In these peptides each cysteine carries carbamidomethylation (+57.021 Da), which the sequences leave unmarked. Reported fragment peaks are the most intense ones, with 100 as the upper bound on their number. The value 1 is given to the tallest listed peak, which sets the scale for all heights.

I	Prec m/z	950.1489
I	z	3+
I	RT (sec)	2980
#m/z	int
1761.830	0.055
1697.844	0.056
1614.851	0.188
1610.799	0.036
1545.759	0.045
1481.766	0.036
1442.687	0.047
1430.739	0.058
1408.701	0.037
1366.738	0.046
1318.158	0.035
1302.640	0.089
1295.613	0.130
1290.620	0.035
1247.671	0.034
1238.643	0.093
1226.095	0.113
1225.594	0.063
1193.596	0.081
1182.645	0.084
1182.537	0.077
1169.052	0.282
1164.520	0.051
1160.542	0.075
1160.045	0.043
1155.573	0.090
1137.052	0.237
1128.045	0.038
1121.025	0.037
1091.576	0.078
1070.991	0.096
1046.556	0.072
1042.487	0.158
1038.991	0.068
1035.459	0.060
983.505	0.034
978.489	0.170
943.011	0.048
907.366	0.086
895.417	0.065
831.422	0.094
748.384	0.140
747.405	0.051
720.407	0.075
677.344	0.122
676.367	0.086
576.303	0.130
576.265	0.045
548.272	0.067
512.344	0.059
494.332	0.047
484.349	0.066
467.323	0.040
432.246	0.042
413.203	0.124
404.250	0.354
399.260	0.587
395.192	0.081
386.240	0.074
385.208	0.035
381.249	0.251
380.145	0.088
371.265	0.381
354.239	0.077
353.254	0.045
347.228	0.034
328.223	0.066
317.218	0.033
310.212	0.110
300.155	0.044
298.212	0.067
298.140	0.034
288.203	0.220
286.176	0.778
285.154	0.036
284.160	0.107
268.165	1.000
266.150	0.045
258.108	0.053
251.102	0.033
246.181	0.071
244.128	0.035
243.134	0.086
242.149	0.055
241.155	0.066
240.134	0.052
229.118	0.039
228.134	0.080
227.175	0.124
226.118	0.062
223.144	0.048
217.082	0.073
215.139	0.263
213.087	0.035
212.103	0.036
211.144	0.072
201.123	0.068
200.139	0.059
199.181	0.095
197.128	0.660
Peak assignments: 246.18 (y2 +VK) | 347.23 (y3 +T) | 404.25 (y4 +G) | 576.30 (y6 +GD) | 677.34 (y7 +T) | 748.38 (y8 +A) | 895.42 (y9 +M[+15.9949]) | 1042.49 (y10 +F) | 1155.57 (y11 +I) | 1302.64 (y12 +F) | 1430.74 (y13 +K) | 1545.76 (y14 +D) | 1761.83 (y16 +SE) | 1070.99 (y19²⁺ +SEY) | 1169.05 (y21²⁺ +PV) | 1225.59 (y22²⁺ +L) | 215.14 (b2 +IT) | 286.18 (b3 +A) | 399.26 (b4 +I) | 512.34 (b5 +L) | 386.24 (y4-H2O) | 831.42 (y9-CH4SO) | 978.49 (y10-CH4SO) | 1091.58 (y11-CH4SO) | 1238.64 (y12-CH4SO) | 1366.74 (y13-CH4SO) | 1481.77 (y14-CH4SO) | 1610.80 (y15-CH4SO) | 1697.84 (y16-CH4SO) | 1038.99 (y19-CH4SO²⁺) | 1137.05 (y21-CH4SO²⁺) | 1160.05 (y21-H2O²⁺) | 1160.54 (y21-NH3²⁺) | 1193.60 (y22-CH4SO²⁺) | 197.13 (b2-H2O) | 268.17 (b3-H2O) | 381.25 (b4-H2O) | 494.33 (b5-H2O) | 371.27 (a4) | 484.35 (a5) | 199.18 (int IL-CO) | 201.12 (int TV) | 211.14 (int LP) | 217.08 (int SE) | 227.18 (int IL) | 244.13 (int DK) | 251.10 (int YS) | 266.15 (int PVS-H2O) | 284.16 (int PVS) | 298.21 (int AIL) | 310.21 (int LPV) | 380.15 (int SEY) | 413.20 (int PVSE) | 576.27 (int PVSEY) | 1226.10 (y22²⁺ iso1)
Shortlist: {"ITAILPVSEYSEDKFIFM[+15.9949]ATGDGTVK": 0.99}
PTMs: oxidation on M18 | Formula: C129H202N28O42S | Error: -0.1 ppm | Species: Aliivibrio salmonicida

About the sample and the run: The sample originates from Aliivibrio salmonicida LFI1238. Experimental condition: strain: LFI1238; medium: minimal medium with 1% beta-chitin as sole carbon source; time: mid-exponential phase. The enzyme used for digestion was trypsin. Instrument: Q Exactive (fragmentation by HCD).